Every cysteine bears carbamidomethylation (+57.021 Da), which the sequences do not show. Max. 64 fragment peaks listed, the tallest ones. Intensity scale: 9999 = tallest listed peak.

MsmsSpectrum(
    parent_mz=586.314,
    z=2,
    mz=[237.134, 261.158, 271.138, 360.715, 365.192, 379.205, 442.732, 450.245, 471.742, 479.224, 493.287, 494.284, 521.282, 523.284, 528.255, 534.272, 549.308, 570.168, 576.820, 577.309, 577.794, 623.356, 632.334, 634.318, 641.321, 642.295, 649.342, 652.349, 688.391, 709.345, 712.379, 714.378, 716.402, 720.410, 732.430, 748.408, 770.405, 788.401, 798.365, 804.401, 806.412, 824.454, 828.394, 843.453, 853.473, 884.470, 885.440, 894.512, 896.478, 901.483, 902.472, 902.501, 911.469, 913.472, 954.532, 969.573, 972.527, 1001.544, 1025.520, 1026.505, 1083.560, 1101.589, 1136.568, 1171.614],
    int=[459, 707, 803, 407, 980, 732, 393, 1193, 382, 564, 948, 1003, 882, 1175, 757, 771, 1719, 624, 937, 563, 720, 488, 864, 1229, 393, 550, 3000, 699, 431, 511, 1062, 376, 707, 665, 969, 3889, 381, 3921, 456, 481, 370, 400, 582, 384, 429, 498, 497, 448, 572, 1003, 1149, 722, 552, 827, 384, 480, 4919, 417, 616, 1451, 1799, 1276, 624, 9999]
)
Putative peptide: AQALHQVYNK 0.99
Formula: C52H82N16O15; Theoretical neutral mass: 1170.6146 Da; Matched intensity: 62%; Protein match: Phospholipid-transporting ATPase IK (Atp8b3, Q6UQ17); Protein positions: 633-642; Organism: Mus musculus; Observed mass: 1170.613 Da
Explained peaks: 1171.61 -> parent; 972.53 -> y8; 788.40 -> y6; 748.41 -> b7; 649.34 -> b6; 1083.56 -> y9-NH3; 634.32 -> y5-NH3; 450.25 -> int QALH; 523.28 -> y4; 901.48 -> y7; 365.19 -> int HQV; 493.29 -> a5; 521.28 -> b5; 271.14 -> b3; 528.26 -> int HQVY; 379.21 -> int LHQ; 577.79 -> parent-NH3^2+; 261.16 -> y2; 720.41 -> a7; 1025.52 -> b9; 577.31 -> parent-H2O^2+; 911.47 -> b8; 884.47 -> y7-NH3; 442.73 -> y7-NH3^2+

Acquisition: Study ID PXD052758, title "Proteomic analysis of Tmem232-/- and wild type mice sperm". The sample was sourced from Mus musculus. Sample conditions: material: sperm from caudal epididymis; time: 8 weeks old; multiplexed genotypes: Tmem232 knockout and wild type. Digestion was done with trypsin. Instrument = timsTOF Pro. Note that fragments of known charge are reported as if singly charged.